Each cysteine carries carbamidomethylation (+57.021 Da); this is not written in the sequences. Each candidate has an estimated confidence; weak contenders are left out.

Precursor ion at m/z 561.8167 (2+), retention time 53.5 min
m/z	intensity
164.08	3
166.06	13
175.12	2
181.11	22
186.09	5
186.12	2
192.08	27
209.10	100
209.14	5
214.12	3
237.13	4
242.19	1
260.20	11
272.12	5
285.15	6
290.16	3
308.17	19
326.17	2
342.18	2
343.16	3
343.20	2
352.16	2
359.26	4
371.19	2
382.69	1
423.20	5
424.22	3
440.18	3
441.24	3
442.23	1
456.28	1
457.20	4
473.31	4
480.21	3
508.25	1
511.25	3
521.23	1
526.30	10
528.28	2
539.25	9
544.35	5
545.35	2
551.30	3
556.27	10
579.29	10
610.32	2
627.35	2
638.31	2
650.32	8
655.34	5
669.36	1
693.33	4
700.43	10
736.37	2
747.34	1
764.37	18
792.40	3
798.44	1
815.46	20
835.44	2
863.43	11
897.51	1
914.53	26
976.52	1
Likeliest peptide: AHVDGVANVIK
Estimated probability: 99%
Mods: none
Molecular formula: C49H83N15O15
Intensity explained: 75%
Backbone bonds with an ion: 10 of 10
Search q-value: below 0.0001
Source protein: Histidinol-phosphate aminotransferase (hisC, Q5LNM6)
Protein positions: 21-31
Species: Ruegeria pomeroyi
Observed mass: 1121.619 Da
Order taken from the database: none
Ion assignments:
y2 260.20
y3 359.26
y4 473.31
y7 700.43
y8 815.46
y9 914.53
y10++ 526.30
b2 209.10
b3 308.17
b4 423.20
b5 480.21
b6 579.29
b7 650.32
b8 764.37
b8++ 382.69
b9 863.43
b10 976.52
y2-H2O 242.19
y4-NH3 456.28
y8-NH3 798.44
y9-NH3 897.51
b3-H2O 290.16
b8-NH3 747.34
a2 181.11
a6 551.30
a8 736.37
a9 835.44
internal-AN 186.09
internal-NV-CO 186.12
internal-HV-CO 209.14
internal-NV 214.12
internal-HV 237.13
internal-VDG 272.12
internal-VAN 285.15
internal-GVAN 342.18
internal-DGVA 343.16
internal-HVD 352.16
internal-VDGV 371.19

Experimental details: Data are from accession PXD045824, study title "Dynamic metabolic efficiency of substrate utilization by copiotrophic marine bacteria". Species listed for the study: Alteromonas macleodii and Ruegeria pomeroyi DSS-3. Sample details: strain: DSS-3; material: cells; medium: acetate. Peptides were generated by digestion with trypsin. Recorded on Orbitrap Fusion.